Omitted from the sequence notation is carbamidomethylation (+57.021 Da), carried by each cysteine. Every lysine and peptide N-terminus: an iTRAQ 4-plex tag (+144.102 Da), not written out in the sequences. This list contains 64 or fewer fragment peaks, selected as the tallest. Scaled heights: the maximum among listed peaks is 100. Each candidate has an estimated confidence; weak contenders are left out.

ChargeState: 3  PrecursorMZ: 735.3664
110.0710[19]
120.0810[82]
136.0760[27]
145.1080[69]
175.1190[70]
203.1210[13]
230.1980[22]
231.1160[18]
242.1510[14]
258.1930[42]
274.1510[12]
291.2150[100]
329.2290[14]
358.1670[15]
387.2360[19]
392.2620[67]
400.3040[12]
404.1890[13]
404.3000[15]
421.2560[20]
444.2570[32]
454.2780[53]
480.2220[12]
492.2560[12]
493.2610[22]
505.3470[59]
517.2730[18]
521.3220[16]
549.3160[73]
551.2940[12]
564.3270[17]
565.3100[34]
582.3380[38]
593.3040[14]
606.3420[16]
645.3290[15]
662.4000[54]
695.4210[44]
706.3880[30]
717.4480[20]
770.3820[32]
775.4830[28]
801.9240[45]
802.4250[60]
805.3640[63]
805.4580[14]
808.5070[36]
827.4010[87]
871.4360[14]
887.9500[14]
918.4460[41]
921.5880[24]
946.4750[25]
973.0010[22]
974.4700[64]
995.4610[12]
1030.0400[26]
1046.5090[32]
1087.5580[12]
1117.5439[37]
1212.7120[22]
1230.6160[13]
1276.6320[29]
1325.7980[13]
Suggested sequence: EIGPNDGFLAQLCQLNDR
Reliability: 99%
Alternatives: n/a
Modified residues: only the fixed ones
Share of listed intensity explained: 37%
Protein: Dual specificity protein phosphatase 3 (Dusp3, Q9D7X3)
Protein positions: 159-176
Taxon: Mus musculus
Measured neutral mass: 2203.077 Da
Order taken from the database: P4-D6, N16-D17
Annotated peaks:
y1	175.1190
y3	404.1890
y4	517.2730
y5	645.3290
y6	805.3640
y7	918.4460
y8	1046.5090
y9	1117.5439
y10	1230.6160
b1	274.1510
b2	387.2360
b3	444.2570
b6	770.3820
b7	827.4010
b8	974.4700
b9	1087.5580
a8	946.4750
immonium F	120.0810
intact tag	145.1080

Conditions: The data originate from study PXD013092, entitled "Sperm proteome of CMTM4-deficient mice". Source species: Mus musculus. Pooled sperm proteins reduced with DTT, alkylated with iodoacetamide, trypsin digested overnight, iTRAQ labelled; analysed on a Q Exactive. Conditions of this sample: material: sperm; itraq mix: Cmtm4 knockout and wild type. Proteins were subjected to digestion with trypsin. Acquisition was done on Q Exactive.